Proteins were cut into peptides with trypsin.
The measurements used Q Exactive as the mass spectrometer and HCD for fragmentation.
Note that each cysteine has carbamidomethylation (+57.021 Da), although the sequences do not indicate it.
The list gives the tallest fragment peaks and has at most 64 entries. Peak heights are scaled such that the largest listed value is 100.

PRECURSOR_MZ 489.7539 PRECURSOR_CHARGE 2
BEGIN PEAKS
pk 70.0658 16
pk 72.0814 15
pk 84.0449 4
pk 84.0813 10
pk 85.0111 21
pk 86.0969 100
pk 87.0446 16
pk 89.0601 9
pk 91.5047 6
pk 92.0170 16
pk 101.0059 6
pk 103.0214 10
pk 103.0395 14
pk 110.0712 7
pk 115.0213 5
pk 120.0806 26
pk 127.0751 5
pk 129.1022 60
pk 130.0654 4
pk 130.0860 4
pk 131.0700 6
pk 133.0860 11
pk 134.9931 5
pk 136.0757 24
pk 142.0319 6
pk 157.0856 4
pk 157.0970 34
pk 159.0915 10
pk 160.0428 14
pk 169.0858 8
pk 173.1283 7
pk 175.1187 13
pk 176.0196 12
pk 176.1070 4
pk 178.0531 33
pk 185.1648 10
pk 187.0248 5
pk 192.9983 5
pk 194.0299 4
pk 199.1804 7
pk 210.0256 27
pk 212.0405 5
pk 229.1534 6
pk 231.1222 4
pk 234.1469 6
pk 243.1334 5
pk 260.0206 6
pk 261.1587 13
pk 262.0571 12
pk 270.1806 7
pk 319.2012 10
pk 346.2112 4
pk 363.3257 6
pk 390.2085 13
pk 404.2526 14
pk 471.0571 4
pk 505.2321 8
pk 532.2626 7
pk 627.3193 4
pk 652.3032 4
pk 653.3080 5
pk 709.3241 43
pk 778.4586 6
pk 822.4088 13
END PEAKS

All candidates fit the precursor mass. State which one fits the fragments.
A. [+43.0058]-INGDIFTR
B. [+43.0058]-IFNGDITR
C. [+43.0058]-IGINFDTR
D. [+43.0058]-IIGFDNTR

D, which is [+43.0058]-IIGFDNTR. Matches among the b and y ions: 3 for A, 3 for B, 4 for C and 8 for D.

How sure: 0.85
Ion assignments: y1 at 175.1187, y3 at 390.2085, y4 at 505.2321, y5 at 652.3032, y6 at 709.3241, y7 at 822.4088, b1 at 157.0970, b2 at 270.1806, a1 at 129.1022, imm L/I at 86.0969, imm F at 120.0806